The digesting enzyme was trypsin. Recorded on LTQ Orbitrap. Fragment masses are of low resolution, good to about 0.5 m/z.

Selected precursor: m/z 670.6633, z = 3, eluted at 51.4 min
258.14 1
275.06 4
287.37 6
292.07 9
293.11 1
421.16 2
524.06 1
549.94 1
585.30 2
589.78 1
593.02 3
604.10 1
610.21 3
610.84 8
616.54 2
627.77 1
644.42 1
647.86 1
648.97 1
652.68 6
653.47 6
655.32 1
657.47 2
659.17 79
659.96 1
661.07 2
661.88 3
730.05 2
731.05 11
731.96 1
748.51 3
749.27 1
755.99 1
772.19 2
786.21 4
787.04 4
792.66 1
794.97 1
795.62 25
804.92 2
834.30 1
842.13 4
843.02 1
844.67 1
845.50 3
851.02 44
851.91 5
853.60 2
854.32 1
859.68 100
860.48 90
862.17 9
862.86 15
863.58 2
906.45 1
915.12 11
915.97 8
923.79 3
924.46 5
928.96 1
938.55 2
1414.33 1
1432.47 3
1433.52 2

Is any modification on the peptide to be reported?
Yes, the peptide carries a heavy SILAC label on K14 and a heavy SILAC label on K15.

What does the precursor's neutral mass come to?
2008.968 Da, i.e. (m/z − 1.00728) × 3.

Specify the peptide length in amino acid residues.
15 residues.

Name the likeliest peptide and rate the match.
YQEEFEHFQQELDK[+6.0201]K[+6.0201]
Certainty: 99%

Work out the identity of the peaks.
y2 = 287.37, y9^2+ = 593.02, y10^2+ = 657.47, y11^2+ = 731.05, y12^2+ = 795.62, y13^2+ = 859.68, b2 = 292.07, b3 = 421.16, b11^2+ = 748.51, b13^2+ = 862.86, y13-H2O^2+ = 851.02, y14-H2O^2+ = 915.12, b2-NH3 = 275.06, b13-H2O^2+ = 853.60

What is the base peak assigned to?
The peak at m/z 859.68 is assigned to y13^2+, which represents the last 13 residues (EEFEHFQQELDKK), charge 2+.

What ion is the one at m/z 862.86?
The m/z 862.86 peak is b13^2+, meaning the first 13 residues (YQEEFEHFQQELD), charge 2+.